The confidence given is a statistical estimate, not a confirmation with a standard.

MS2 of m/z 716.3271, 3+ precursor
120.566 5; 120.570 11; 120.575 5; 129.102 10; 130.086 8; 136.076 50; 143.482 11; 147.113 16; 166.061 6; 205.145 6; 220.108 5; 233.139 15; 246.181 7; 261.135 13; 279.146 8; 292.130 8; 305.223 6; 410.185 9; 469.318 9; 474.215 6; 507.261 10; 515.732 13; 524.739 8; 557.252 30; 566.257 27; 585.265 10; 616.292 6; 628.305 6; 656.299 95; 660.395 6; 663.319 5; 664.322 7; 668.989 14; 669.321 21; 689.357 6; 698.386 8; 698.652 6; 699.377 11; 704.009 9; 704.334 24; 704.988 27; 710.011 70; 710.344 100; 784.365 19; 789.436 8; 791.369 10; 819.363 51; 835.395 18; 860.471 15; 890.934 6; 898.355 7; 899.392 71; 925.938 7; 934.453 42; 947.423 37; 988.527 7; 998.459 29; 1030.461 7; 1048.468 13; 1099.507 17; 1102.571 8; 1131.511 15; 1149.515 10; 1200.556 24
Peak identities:
147.113 y1 +K
246.181 y2 +V
507.261 y4 +NM[+15.9949]
784.365 y6 +NY
899.392 y7 +D
998.459 y8 +V
1099.507 y9 +T
1200.556 y10 +T
585.265 b5
656.299 b6 +A
819.363 b7 +Y
410.185 b7++
947.423 b8 +Q
474.215 b8++
1048.468 b9 +T
524.739 b9++
1149.515 b10 +T
129.102 y1-H2O
130.086 y1-NH3
835.395 y7-CH4SO
1030.461 b9-H2O
515.732 b9-H2O++
1131.511 b10-H2O
566.257 b10-H2O++
628.305 a6
791.369 a7
292.130 internal YQ
136.076 imm Y
Peptide: [+42.0106]-READAAYQTTVDNYNM[+15.9949]VK
Chance of being right: 35%

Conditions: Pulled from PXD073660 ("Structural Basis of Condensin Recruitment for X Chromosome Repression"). Sample organism: Caenorhabditis elegans. Sample details: treatment: BS3 cross-linking; dose: 0.5 mM BS3; extract: in-gel trypsin digest of cross-linked bands. The protease used was trypsin. Which instrument? Orbitrap Ascend.